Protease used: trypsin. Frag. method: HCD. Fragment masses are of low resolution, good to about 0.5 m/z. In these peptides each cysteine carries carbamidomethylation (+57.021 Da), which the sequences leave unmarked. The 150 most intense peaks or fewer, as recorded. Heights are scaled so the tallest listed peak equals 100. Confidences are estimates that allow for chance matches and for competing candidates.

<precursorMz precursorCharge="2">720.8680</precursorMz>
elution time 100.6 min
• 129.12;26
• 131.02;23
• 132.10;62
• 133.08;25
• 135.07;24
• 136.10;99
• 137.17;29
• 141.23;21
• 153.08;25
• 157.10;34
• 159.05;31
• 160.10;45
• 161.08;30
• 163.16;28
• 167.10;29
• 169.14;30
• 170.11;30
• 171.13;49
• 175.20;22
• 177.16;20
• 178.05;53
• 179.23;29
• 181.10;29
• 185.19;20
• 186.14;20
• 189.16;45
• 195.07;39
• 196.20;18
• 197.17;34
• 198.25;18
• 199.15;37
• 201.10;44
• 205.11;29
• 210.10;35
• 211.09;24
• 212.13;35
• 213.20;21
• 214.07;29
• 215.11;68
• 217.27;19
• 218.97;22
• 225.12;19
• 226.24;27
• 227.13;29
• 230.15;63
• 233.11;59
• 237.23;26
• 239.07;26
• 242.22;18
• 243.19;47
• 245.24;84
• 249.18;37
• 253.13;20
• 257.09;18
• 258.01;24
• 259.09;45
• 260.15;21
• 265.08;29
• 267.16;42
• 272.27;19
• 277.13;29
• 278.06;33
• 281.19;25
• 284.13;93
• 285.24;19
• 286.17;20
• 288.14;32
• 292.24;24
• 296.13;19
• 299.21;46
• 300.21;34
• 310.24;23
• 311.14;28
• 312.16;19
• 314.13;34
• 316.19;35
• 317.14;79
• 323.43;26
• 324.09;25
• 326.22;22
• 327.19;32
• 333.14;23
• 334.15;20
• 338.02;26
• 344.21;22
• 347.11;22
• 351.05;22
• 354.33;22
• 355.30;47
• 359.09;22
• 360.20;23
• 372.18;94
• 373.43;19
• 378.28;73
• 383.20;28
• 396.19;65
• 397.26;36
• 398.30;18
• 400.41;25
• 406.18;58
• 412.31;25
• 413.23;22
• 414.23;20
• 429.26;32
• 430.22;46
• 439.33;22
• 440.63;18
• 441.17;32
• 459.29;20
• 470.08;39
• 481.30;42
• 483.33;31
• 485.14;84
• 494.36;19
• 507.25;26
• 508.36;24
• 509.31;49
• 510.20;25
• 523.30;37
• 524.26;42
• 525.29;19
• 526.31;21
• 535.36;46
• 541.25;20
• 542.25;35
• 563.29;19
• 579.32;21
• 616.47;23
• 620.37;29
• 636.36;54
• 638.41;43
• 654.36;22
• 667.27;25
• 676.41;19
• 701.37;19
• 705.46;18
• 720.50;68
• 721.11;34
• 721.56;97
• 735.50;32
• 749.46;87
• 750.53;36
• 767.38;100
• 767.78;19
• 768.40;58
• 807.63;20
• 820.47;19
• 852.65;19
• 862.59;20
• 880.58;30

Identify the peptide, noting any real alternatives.
MTYIEEISTQIL (prob. 0.99)

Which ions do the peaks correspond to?
b6 (767.38); immonium Y (136.10); y2 (245.24); b2-H2O (215.11); b3 (396.19); y1 (132.10); b2 (233.11); b4 (509.31); y3-H2O (355.30); b5 (638.41); a2 (205.11); b5-H2O (620.37)

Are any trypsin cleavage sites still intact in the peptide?
Count: 0.

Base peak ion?
m/z 767.38: b6, the first 6 residues (MTYIEE), charge 1+.

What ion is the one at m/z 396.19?
m/z 396.19 is assigned as b3, that is, the first 3 residues (MTY), charge 1+.